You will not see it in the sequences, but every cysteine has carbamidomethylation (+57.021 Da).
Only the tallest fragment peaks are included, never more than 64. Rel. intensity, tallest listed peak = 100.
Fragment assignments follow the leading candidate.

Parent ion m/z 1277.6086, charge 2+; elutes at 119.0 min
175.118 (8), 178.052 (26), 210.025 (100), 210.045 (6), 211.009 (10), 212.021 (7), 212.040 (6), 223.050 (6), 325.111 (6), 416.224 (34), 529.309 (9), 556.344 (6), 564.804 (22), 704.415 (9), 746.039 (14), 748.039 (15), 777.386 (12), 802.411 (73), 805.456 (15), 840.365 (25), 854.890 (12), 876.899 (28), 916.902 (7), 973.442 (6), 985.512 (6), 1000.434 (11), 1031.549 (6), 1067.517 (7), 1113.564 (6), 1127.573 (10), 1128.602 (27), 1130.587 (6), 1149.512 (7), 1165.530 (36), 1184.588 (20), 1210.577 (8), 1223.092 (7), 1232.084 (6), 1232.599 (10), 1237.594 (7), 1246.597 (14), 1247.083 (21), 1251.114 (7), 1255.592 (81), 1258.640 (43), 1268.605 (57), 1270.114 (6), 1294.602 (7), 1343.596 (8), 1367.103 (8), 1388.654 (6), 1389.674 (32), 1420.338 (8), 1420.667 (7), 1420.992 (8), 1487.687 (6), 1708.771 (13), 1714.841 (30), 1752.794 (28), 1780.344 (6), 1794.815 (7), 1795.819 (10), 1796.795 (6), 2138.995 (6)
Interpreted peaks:
- 802.411: b7
- 1268.605: precursor-18^2+
- 1165.530: b10
- 416.224: y4
- 1389.674: y12
- 876.899: y15^2+
- 1752.794: y15
- 1128.602: y10
- 805.456: y7
- 529.309: y5
- 175.118: y1
- 1149.512: y20^2+
- 2138.995: b18
- 1031.549: y9
- 556.344: b5
Peptide call: KKGLEMDPIDCTPPEYILPGSR + a potassium ion in place of a proton (+37.956 Da) (site open)
Est. probability: 0.40

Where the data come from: The study's record names Homo sapiens and Mus musculus. Proteins were digested with trypsin. Instrument of acquisition: Q Exactive.